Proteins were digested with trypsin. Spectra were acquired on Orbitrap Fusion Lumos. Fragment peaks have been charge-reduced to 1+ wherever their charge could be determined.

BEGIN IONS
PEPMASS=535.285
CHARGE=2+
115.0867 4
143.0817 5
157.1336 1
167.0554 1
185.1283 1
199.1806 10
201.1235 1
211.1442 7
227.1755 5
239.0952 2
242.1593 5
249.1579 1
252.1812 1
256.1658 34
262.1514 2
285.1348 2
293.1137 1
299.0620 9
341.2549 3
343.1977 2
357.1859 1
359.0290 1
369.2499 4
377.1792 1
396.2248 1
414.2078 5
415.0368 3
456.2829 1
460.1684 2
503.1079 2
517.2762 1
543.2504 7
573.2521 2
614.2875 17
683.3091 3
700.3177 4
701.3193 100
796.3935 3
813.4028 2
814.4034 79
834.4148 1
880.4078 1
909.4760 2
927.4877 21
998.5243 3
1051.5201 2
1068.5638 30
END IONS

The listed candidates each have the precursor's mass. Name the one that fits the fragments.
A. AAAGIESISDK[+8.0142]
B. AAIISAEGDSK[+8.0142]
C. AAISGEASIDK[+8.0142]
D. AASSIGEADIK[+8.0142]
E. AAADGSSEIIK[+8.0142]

It is B, AAIISAEGDSK[+8.0142].

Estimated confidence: near certain, 99%
Assignments:
| m/z | ion |
|---|---|
| 115.0867 | a2 |
| 143.0817 | b2 |
| 157.1336 | internal-AI-CO |
| 185.1283 | internal-AI |
| 199.1806 | internal-II-CO |
| 201.1235 | internal-IS |
| 227.1755 | internal-II |
| 242.1593 | y2 |
| 256.1658 | b3 |
| 341.2549 | a4 |
| 357.1859 | y3 |
| 369.2499 | b4 |
| 414.2078 | y4 |
| 456.2829 | b5 |
| 543.2504 | y5 |
| 614.2875 | y6 |
| 683.3091 | y7-H2O |
| 701.3193 | y7 |
| 796.3935 | y8-H2O |
| 814.4034 | y8 |
| 909.4760 | y9-H2O |
| 927.4877 | y9 |
| 998.5243 | y10 |